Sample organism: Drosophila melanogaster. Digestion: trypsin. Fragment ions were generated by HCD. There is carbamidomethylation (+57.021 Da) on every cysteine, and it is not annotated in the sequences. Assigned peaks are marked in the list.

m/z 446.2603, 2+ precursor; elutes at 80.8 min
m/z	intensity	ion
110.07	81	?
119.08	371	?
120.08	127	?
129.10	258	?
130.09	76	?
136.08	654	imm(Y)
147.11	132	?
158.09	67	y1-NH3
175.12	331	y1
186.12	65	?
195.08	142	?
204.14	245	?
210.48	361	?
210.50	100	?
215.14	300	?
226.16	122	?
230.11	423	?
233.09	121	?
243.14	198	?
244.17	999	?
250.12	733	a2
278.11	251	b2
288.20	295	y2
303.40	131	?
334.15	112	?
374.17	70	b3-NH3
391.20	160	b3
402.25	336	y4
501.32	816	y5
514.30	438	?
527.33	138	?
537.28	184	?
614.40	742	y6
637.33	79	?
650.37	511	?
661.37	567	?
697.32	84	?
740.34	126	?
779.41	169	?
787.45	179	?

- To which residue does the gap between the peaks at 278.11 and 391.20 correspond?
  The gap equals 113.09 and corresponds to leucine or isoleucine (L/I), which has a residue mass of 113.08.

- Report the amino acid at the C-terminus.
  R (arginine).

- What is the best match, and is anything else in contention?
  NYIVGGLR
Match probability: 0.99

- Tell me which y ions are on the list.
  y1, y2, y4, y5 and y6.

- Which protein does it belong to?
  aldehyde dehydrogenase (NAD(+)) (Q4QPQ0), residues 503 to 510; it is shared, with other genes numbering 1.

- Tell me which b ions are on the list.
  b2 and b3.

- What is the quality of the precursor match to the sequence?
  By calculation the m/z is 446.2560, which means an error of +9.7 ppm.